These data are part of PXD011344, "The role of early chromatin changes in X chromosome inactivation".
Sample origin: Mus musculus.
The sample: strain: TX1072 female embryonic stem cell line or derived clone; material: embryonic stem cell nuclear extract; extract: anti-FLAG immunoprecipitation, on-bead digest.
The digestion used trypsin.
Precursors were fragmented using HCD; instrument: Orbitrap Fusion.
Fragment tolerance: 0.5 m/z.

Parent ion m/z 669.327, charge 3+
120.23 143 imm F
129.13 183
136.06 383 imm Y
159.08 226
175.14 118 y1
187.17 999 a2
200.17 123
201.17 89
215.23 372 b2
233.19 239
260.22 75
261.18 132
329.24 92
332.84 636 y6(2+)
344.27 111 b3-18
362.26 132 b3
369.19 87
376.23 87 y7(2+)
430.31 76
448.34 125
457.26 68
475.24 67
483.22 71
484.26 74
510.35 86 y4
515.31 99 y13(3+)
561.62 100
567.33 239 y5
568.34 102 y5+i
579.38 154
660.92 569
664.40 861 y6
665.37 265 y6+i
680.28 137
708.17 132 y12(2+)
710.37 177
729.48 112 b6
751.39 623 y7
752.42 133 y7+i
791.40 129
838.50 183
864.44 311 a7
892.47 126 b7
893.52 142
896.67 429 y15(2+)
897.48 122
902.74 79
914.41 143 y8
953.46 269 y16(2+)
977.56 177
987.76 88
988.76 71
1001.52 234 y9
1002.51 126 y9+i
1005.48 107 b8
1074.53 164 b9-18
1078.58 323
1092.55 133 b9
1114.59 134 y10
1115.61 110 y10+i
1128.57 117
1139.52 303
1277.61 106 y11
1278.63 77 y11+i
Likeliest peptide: TLFTEHYLSYSPGSFTR
Estimated confidence: 99%
Next best: -
Modifications: none
Elemental formula: C93H132N22O28
Matched intensity: 64%
Protein match: Protein FAM83D (Fam83d, Q9D7I8)
Location: 551-567